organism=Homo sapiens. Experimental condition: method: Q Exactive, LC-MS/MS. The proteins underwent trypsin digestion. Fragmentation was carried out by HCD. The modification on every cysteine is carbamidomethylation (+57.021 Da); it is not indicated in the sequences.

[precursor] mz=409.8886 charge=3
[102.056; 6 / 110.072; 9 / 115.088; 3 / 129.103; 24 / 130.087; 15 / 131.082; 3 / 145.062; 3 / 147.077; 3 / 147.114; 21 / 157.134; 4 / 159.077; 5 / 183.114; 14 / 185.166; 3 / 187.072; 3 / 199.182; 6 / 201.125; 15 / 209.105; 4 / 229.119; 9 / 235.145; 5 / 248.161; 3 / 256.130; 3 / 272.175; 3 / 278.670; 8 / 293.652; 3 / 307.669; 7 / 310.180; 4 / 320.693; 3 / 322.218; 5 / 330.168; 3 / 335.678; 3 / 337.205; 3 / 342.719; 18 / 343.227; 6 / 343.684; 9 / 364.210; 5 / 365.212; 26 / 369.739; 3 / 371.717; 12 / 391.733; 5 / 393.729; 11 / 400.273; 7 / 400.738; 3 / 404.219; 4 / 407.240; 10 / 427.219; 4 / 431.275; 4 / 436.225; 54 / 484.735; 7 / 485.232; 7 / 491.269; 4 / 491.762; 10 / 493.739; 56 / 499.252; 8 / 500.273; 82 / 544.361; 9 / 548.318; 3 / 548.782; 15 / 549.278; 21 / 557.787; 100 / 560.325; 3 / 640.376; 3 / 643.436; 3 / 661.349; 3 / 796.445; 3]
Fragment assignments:
y1	147.114
y3	400.273
y5++	342.719
y6++	407.240
y8++	500.273
y9++	557.787
b2	229.119
y1-H2O	129.103
y1-NH3	130.087
y6-NH3	796.445
y8-H2O++	491.269
y8-NH3++	491.762
y9-H2O++	548.782
y9-NH3++	549.278
a2	201.125
internal GE-CO	159.077
internal GE	187.072
immonium E	102.056
Proposed peptides:
1. LDGEEQRPRK (99%)
Modifications: none
Elemental formula: C50H86N18O18
Calculated mass: 1226.6367 Da
Explained intensity: 51%
Bonds covered: 6 of 9